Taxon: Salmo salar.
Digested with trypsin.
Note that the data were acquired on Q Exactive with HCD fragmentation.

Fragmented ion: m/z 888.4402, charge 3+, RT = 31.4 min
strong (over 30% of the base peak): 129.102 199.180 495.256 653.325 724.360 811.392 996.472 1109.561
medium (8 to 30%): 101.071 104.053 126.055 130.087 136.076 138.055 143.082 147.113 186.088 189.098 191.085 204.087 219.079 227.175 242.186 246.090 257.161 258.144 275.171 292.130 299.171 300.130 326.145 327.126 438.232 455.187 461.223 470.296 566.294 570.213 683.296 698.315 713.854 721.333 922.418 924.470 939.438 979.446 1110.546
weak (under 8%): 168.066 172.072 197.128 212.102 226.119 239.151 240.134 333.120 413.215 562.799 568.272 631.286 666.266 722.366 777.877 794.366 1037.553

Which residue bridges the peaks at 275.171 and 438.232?
Gap 163.061: tyrosine (Y), residue mass 163.063.

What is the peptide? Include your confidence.
LLKDPNNELSMNGQLGQSASAGYQK
Estimated confidence: near certain

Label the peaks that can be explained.
101.07 [imm(Q)], 104.05 [imm(M)], 129.10 [y1-18], 130.09 [y1-17], 136.08 [imm(Y)], 147.11 [y1], 172.07 [internal NG], 186.09 [internal GQ], 191.09 [internal SM-28], 199.18 [a2], 212.10 [internal PN], 219.08 [internal SM], 227.18 [b2], 242.19 [internal LK], 246.09 [internal MN], 257.16 [y2-18], 258.14 [y2-17], 275.17 [y2], 292.13 [internal YQ], 299.17 [internal GQL], 300.13 [internal NGQ], 326.15 [internal PNN], 327.13 [internal DPN], 333.12 [internal SMN], 413.22 [internal NGQL], 438.23 [y3], 455.19 [internal PNNE], 461.22 [y9-18(2+)], 470.30 [b4], 495.26 [y4], 562.80 [b10(2+)], 566.29 [y5], 568.27 [internal PNNEL], 653.33 [y6], 713.85 [b13(2+)], 724.36 [y7], 777.88 [b14(2+)], 794.37 [y8-17], 811.39 [y8], 922.42 [y9-17], 924.47 [b8], 939.44 [y9], 979.45 [y10-17], 996.47 [y10], 1037.55 [b9], 1109.56 [y11]

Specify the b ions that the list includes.
b2, b4, b8, b9, b10, b13 and b14.

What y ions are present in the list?
y1, y2, y3, y4, y5, y6, y7, y8, y9, y10 and y11.

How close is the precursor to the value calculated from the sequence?
Referenced to the computed m/z of 888.4413, the error is -1.2 ppm.